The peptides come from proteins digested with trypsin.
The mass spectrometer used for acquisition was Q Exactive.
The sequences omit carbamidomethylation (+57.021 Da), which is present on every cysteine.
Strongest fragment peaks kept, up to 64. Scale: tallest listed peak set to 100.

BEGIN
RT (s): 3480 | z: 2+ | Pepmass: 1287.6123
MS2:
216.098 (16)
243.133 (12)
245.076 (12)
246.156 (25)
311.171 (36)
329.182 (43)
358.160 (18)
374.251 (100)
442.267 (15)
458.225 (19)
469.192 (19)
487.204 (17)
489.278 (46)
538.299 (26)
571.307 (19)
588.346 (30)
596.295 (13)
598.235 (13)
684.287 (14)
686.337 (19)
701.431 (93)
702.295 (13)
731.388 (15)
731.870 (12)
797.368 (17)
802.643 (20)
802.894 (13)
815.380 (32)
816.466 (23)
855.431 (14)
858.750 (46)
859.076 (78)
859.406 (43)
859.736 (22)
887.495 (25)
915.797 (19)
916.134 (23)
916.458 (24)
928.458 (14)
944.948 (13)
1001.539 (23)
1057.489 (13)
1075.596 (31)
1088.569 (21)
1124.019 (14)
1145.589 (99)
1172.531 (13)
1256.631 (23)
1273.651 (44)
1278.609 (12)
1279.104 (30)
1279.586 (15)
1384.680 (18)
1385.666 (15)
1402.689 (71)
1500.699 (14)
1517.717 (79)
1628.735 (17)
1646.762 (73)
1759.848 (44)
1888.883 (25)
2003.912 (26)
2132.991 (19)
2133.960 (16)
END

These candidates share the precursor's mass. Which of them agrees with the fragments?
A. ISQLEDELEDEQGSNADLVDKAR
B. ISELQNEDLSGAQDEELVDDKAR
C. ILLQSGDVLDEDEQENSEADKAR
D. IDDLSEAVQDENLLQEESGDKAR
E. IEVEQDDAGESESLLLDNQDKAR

A. Ion types: b and y; matched: 25 for A, 8 for B, 3 for C, 3 for D and 5 for E.

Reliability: 0.99
Assignments: 246.156 (y2) | 374.251 (y3) | 489.278 (y4) | 588.346 (y5) | 701.431 (y6) | 816.466 (y7) | 887.495 (y8) | 1001.539 (y9) | 1088.569 (y10) | 1145.589 (y11) | 1273.651 (y12) | 1402.689 (y13) | 1517.717 (y14) | 1646.762 (y15) | 1759.848 (y16) | 1888.883 (y17) | 944.948 (y17 2+) | 2003.912 (y18) | 329.182 (b3) | 442.267 (b4) | 571.307 (b5) | 686.337 (b6) | 815.380 (b7) | 928.458 (b8) | 1172.531 (b10) | 1256.631 (y12-NH3) | 1384.680 (y13-H2O) | 1385.666 (y13-NH3) | 1500.699 (y14-NH3) | 311.171 (b3-H2O) | 797.368 (b7-H2O) | 1278.609 (precursor-H2O 2+) | 1279.104 (precursor-NH3 2+) | 216.098 (int(SQ)) | 243.133 (int(LE)) | 245.076 (int(ED)) | 358.160 (int(LED)) | 458.225 (int(SQLE)) | 487.204 (int(LEDE))